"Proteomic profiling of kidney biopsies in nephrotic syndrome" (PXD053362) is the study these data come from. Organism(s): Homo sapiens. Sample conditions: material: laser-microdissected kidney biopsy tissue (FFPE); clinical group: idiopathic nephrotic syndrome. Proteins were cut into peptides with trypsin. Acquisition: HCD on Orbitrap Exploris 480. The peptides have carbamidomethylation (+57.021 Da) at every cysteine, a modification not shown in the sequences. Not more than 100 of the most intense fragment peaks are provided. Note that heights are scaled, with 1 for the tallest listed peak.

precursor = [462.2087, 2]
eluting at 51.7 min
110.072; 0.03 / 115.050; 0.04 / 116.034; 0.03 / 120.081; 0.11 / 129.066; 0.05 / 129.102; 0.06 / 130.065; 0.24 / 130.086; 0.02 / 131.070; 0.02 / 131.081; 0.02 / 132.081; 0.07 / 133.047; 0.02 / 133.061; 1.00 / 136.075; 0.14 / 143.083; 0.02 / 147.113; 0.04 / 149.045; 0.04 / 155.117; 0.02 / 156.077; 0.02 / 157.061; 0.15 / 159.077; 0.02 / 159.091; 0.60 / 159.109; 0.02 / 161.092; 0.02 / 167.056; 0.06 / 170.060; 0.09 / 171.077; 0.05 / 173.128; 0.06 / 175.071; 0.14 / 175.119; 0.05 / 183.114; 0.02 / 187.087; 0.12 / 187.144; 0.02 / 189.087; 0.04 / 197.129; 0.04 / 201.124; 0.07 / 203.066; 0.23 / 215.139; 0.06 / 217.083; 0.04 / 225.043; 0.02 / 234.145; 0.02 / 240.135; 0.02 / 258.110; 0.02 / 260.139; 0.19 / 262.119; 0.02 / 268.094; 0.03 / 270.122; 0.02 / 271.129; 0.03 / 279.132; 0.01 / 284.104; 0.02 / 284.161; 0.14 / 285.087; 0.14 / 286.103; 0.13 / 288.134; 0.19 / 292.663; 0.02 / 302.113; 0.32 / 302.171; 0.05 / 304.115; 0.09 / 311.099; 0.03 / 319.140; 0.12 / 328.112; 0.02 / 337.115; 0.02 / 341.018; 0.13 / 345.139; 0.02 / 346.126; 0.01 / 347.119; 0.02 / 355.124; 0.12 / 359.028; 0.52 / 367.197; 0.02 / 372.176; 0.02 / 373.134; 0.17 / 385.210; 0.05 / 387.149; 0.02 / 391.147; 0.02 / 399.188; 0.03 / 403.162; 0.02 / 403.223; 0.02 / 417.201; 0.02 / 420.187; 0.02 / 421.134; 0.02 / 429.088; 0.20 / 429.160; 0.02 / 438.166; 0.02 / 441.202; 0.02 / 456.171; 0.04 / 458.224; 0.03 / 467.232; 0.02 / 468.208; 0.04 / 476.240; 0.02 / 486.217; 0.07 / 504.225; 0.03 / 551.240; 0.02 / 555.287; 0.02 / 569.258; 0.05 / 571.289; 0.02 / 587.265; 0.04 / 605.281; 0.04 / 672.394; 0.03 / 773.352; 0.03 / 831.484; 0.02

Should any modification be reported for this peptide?
Nope.

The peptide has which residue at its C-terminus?
It is asparagine (N).

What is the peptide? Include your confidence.
SDTSLTWN
Chance of being right: 0.99

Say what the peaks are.
y1 at 133.061, y2 at 319.140, y3 at 420.187, b2 at 203.066, b3 at 304.115, b4 at 391.147, b5 at 504.225, b6 at 605.281, y1-H2O at 115.050, y1-NH3 at 116.034, y2-NH3 at 302.113, y3-NH3 at 403.162, b3-H2O at 286.103, b4-H2O at 373.134, b5-H2O at 486.217, b6-H2O at 587.265, b7-H2O at 773.352, a2 at 175.071, internal TS-CO at 161.092, internal TS-H2O at 171.077, internal SL-CO at 173.128, internal SL-H2O at 183.114, internal LT-CO at 187.144, internal TS at 189.087, internal LT-H2O at 197.129, internal SL at 201.124, internal LT at 215.139, internal DT at 217.083, internal TW-CO at 260.139, internal TW-H2O at 270.122, internal TSL-H2O at 284.161, internal TW at 288.134, internal TSL at 302.171, internal DTSL at 417.201, immonium W at 159.091